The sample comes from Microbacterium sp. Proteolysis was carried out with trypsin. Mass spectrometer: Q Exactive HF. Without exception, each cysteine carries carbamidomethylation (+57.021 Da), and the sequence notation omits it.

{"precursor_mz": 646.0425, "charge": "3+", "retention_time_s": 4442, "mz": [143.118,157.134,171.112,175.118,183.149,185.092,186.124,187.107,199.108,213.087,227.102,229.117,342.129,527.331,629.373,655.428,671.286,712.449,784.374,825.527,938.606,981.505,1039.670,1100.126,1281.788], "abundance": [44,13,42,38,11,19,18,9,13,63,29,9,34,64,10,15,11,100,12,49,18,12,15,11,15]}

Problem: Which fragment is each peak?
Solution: 175.118 = y1; 527.331 = y5; 655.428 = y6; 712.449 = y7; 825.527 = y8; 938.606 = y9; 1039.670 = y10; 1281.788 = y12; 784.374 = b7; 183.149 = a2; 143.118 = int(IG-CO); 171.112 = int(IG); 185.092 = int(PD-CO); 186.124 = int(GK); 213.087 = int(PD); 229.117 = int(VE); 342.129 = int(PDE); 671.286 = int(PDETVE)

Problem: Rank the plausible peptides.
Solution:
#1 IPDETVELTLIGKGPVVR [firm]